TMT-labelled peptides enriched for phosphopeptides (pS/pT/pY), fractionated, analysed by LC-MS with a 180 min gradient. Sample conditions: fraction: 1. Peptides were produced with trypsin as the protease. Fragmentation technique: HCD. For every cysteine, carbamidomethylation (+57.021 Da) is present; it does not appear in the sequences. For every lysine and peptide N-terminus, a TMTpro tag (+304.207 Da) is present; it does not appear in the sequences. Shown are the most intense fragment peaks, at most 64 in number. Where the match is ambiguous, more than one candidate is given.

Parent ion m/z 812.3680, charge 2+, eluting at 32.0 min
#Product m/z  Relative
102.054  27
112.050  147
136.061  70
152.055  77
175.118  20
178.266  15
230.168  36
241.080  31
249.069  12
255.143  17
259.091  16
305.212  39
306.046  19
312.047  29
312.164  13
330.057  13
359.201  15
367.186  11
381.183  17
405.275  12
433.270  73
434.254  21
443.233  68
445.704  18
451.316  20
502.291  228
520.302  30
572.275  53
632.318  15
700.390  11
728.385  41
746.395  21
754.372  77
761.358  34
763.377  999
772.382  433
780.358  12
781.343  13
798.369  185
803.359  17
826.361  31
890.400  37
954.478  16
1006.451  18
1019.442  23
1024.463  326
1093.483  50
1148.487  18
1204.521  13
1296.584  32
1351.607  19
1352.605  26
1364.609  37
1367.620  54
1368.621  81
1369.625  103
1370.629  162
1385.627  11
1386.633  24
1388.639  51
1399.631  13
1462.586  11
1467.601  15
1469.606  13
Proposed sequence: QS[Phospho]PEPEEGGGPR
Chance of being right: 0.99
Chemical formula: C58[13C]7H104N17[15N]2O27P; Monoisotopic mass: 1622.7262 Da; Mass error: -2.9 ppm; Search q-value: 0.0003; Stretches of unproven order: P3-E4, P5-E6, G8-P11
Peak annotations: 175.118 is y1; 443.233 is y5; 572.275 is y6; 798.369 is y8; 1024.463 is y10; 433.270 is b1; 826.361 is b4; 255.143 is y2-NH3; 312.164 is y3-NH3; 780.358 is y8-H2O; 781.343 is y8-NH3; 1006.451 is y10-H2O; 1093.483 is y11-H3PO4; 502.291 is b2-H3PO4; 728.385 is b4-H3PO4; 954.478 is b6-H3PO4; 405.275 is a1; 763.377 is precursor-H3PO4^2+; 803.359 is precursor-H2O^2+; 241.080 is internal-EE-H2O; 259.091 is internal-EE; 102.054 is imm E; 305.212 is tag ion